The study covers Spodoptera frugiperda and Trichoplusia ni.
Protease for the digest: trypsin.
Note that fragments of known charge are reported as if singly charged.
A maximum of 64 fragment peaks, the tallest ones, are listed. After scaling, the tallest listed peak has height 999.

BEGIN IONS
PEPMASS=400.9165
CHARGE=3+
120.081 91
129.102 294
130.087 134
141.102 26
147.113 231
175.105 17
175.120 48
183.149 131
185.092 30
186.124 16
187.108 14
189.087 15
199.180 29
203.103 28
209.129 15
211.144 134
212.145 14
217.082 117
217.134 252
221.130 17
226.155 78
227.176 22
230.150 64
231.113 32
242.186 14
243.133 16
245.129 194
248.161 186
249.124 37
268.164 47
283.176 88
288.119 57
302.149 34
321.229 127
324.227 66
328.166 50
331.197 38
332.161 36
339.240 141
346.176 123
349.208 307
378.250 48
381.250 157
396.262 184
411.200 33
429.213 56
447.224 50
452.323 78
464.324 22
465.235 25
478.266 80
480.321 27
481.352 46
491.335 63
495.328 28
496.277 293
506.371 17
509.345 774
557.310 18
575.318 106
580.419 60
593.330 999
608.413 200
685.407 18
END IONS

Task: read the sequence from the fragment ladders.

The precursor m/z of 400.9165 at charge 3+ translates to a neutral mass of 1199.728 Da.

The y series goes from the C-terminus, and its starting value is water plus a proton (19.018):
y1 147.113: +128.095 = K
y2 248.161: +101.048 = T
y3 349.208: +101.047 = T
y4 496.277: +147.069 = F
y5 593.330: +97.053 = P
From the final y ion to the full peptide (MH+): 607.40 = a gap, not read here

Beginning at a proton (1.007), read the b ions from the N-terminus:
b2 226.155: +225.148 = a gap that may be K + P (this step gives no order)
b3 339.240: +113.085 = L/I
b4 452.323: +113.083 = L/I
b5 509.345: +57.022 = G
b6 608.413: +99.068 = V

These steps get as far as [gap 225.148]LLGVPFTTK, leaving the gaps open. I and L are not distinguished.

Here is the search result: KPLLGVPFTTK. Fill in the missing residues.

KP weighs 225.148, for the gap of 225.148.
Whole peptide: calculated 1199.728 Da, measured 1199.728.

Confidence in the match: 99%
Interpreted peaks:
m/z 593.33: y5+
m/z 509.35: b5+
m/z 349.21: y3+
m/z 129.10: y1-H2O+
m/z 496.28: y4+
m/z 217.13: int(PF-CO)
m/z 147.11: y1+
m/z 608.41: b6+
m/z 245.13: int(PF)
m/z 248.16: y2+
m/z 381.25: int(PLLG)
m/z 339.24: b3+
m/z 211.14: int(PL)
m/z 130.09: y1-NH3+
m/z 183.15: int(PL-CO)
m/z 321.23: b3-H2O+
m/z 346.18: int(PFT)
m/z 575.32: y5-H2O+
m/z 120.08: immonium F
m/z 478.27: y4-H2O+
m/z 452.32: b4+
m/z 226.16: b2+
m/z 324.23: int(PLL)
m/z 230.15: y2-H2O+
m/z 491.34: b5-H2O+
m/z 580.42: a6+
m/z 447.22: int(PFTT)
m/z 328.17: int(PFT-H2O)
m/z 481.35: a5+
m/z 331.20: y3-H2O+
m/z 249.12: int(FT)
m/z 231.11: int(FT-H2O)
m/z 185.09: int(TT-H2O)
m/z 199.18: int(LL-CO)
m/z 203.10: int(TT)
m/z 480.32: int(PLLGV)
m/z 227.18: int(LL)
m/z 221.13: int(FT-CO)
m/z 209.13: b2-NH3+
m/z 212.15: int(PL) iso1